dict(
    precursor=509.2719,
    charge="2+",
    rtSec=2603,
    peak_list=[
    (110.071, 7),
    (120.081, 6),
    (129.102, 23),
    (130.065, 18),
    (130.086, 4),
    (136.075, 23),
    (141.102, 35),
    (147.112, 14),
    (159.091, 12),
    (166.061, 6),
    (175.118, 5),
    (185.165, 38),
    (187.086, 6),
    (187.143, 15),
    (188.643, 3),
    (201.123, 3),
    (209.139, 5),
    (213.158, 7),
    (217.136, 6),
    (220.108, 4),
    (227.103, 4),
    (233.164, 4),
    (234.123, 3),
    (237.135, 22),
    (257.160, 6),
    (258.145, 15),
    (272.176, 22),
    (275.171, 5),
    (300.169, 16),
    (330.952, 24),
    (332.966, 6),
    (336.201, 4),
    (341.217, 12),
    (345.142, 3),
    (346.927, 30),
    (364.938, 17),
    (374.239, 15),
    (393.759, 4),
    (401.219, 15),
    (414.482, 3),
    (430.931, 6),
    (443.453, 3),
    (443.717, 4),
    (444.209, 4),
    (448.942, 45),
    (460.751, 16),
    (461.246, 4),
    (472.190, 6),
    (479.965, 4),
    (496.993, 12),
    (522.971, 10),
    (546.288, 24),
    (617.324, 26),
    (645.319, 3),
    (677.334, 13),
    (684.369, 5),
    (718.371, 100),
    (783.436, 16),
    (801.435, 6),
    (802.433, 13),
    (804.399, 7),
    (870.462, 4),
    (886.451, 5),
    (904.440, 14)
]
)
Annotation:
y1 +K: 147.112
y2 +Q: 275.171
y3 +V: 374.239
y5 +GD: 546.288
y6 +A: 617.324
y7 +T: 718.371
y8 +W: 904.440
b2 +IW: 300.169
b3 +T: 401.219
y1-H2O: 129.102
y1-NH3: 130.086
y2-H2O: 257.160
y2-NH3: 258.145
y8-H2O 2+: 443.717
y8-NH3 2+: 444.209
a2: 272.176
int TAGD: 345.142
imm W: 159.091
Shortlist:
#1 IWTAGDVQK (99%)
Modified residues: none | Formula: C46H72N12O14 | Precursor error: +0.1 ppm | Intensity explained: 39% | Protein match: Geranylgeranyl transferase type-2 subunit alpha (RABGGTA, Q92696) | Stretches of unproven order: G5-D6

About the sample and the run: Sample organism: Homo sapiens. The technique used to fragment the peptides was HCD.